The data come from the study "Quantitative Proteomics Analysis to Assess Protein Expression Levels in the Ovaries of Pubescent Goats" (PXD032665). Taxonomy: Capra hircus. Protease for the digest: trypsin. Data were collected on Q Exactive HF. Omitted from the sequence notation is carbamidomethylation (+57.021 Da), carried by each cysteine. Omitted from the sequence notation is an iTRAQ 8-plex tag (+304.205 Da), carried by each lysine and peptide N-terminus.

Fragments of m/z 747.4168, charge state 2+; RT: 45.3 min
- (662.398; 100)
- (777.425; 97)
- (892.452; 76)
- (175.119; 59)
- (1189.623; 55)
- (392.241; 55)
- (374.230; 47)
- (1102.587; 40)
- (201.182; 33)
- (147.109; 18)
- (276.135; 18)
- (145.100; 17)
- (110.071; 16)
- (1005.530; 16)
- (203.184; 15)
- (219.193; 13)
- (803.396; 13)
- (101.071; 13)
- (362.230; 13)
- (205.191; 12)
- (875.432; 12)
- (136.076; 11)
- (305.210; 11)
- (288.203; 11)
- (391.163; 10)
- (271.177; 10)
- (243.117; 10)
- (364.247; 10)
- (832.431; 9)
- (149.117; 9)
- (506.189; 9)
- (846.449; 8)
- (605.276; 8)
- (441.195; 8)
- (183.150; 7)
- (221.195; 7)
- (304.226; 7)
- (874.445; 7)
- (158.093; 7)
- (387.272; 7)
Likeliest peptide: SPLN(deam)DFQVLR, probability 0.99
Modifications: deamidation on N4 | Chemical formula: C60[13C]7H108N17[15N]O20 | Calculated mass: 1492.8192 Da | Bonds covered: 8 of 9 | Order taken from the database: F6-Q7
Marked peaks:
- (662.398; 100) [y5]
- (777.425; 97) [y6]
- (892.452; 76) [y7]
- (175.119; 59) [y1]
- (1189.623; 55) [?]
- (392.241; 55) [b1]
- (374.230; 47) [?]
- (1102.587; 40) [y9]
- (201.182; 33) [?]
- (147.109; 18) [?]
- (276.135; 18) [internal FQ]
- (145.100; 17) [?]
- (110.071; 16) [?]
- (1005.530; 16) [y8]
- (203.184; 15) [?]
- (219.193; 13) [?]
- (803.396; 13) [?]
- (101.071; 13) [Q immonium]
- (362.230; 13) [?]
- (205.191; 12) [?]
- (875.432; 12) [y7-NH3]
- (136.076; 11) [?]
- (305.210; 11) [cleaved tag]
- (288.203; 11) [y2]
- (391.163; 10) [internal DFQ]
- (271.177; 10) [y2-NH3]
- (243.117; 10) [?]
- (364.247; 10) [a1]
- (832.431; 9) [b5]
- (149.117; 9) [?]
- (506.189; 9) [internal N(deam)DFQ]
- (846.449; 8) [?]
- (605.276; 8) [?]
- (441.195; 8) [internal PLN(deam)D]
- (183.150; 7) [?]
- (221.195; 7) [?]
- (304.226; 7) [?]
- (874.445; 7) [y7-H2O]
- (158.093; 7) [y1-NH3]
- (387.272; 7) [y3]